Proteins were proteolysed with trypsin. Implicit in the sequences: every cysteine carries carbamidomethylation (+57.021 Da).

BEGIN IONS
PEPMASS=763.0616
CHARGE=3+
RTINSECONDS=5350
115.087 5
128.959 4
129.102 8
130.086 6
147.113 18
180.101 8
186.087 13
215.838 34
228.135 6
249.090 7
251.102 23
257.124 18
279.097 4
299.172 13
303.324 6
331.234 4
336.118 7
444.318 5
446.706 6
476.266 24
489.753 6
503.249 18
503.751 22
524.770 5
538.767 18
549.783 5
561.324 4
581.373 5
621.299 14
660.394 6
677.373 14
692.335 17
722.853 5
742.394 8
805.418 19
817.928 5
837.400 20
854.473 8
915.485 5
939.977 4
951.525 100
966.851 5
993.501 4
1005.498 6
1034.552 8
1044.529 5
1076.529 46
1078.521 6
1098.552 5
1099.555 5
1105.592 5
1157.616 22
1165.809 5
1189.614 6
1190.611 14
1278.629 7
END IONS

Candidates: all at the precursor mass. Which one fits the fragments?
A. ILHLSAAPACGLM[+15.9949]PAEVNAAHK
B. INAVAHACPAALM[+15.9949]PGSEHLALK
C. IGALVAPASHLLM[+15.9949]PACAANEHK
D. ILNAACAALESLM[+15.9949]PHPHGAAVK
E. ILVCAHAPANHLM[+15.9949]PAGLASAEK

The answer is INAVAHACPAALM[+15.9949]PGSEHLALK, option B. In terms of matched b and y ions, the counts are 2 for A, 18 for B, 1 for C, 1 for D and 2 for E.

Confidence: confident, 99%
Peak identities: 129.102 -> y1-H2O, 130.086 -> y1-NH3, 147.113 -> y1, 186.087 -> NA internal, 228.135 -> b2, 299.172 -> b3, 331.234 -> y3, 444.318 -> y4, 476.266 -> y9^2, 503.249 -> b10^2, 503.751 -> b10^2 13C, 538.767 -> b11^2, 549.783 -> y10^2, 581.373 -> y5, 621.299 -> PGSEHL internal, 677.373 -> b7, 837.400 -> b8, 854.473 -> y8, 951.525 -> y9, 1005.498 -> b10, 1076.529 -> b11, 1098.552 -> y10, 1099.555 -> y10 13C, 1189.614 -> b12